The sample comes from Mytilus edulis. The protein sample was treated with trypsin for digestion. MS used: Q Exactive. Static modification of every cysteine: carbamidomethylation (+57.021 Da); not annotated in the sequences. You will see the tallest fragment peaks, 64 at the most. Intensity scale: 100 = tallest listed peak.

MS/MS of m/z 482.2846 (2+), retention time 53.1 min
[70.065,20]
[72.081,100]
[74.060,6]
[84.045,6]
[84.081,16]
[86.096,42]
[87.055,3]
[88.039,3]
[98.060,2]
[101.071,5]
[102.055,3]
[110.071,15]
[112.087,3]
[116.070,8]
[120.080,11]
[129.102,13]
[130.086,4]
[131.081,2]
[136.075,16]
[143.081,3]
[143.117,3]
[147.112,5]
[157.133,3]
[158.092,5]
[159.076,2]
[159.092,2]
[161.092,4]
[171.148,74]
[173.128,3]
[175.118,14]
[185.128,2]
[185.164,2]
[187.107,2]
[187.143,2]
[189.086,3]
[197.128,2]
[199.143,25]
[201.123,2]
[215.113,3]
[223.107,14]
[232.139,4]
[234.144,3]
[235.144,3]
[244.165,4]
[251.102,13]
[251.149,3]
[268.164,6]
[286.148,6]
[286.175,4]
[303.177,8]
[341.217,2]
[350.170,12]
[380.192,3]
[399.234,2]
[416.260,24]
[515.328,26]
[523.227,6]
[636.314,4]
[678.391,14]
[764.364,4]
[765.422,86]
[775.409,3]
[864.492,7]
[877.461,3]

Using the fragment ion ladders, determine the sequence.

The precursor ion (m/z 482.2846, charge 2+) has a neutral mass of 962.555 Da.

y series | from C-terminus | start H2O + H+ (19.018):
y1 175.118: +156.100 = R
y2 232.139: +57.021 = G
y3 303.177: +71.038 = A
y4 416.260: +113.083 = L/I
y5 515.328: +99.068 = V
y6 678.391: +163.063 = Y
y7 765.422: +87.031 = S
y8 864.492: +99.070 = V
From the last y ion up to MH+: 99.07 = V

The b-ion series, read from the N-terminus, with a start of 1.007 (one proton):
b2 199.143: +198.136 = possibly V + V
b3 286.175: +87.032 = S

Peptide matched to the spectrum: VVSYVIAGR, computed mass 962.555 Da. Caveat: nothing in these steps tells L from I.

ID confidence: 99%
Peak labels:
| m/z | ion |
|---|---|
| 72.081 | immonium V |
| 86.096 | immonium L/I |
| 112.087 | immonium R-NH3 |
| 136.075 | immonium Y |
| 157.133 | int(IA-CO) |
| 158.092 | y1-NH3 |
| 171.148 | a2 |
| 175.118 | y1 |
| 185.128 | int(IA) |
| 187.107 | int(VS) |
| 199.143 | b2 |
| 215.113 | y2-NH3 |
| 223.107 | int(SY-CO) |
| 232.139 | y2 |
| 251.102 | int(SY) |
| 268.164 | b3-H2O |
| 286.148 | y3-NH3 |
| 286.175 | b3 |
| 303.177 | y3 |
| 341.217 | int(VIAG) |
| 350.170 | int(VSY) |
| 399.234 | y4-NH3 |
| 416.260 | y4 |
| 515.328 | y5 |
| 678.391 | y6 |
| 765.422 | y7 |
| 864.492 | y8 |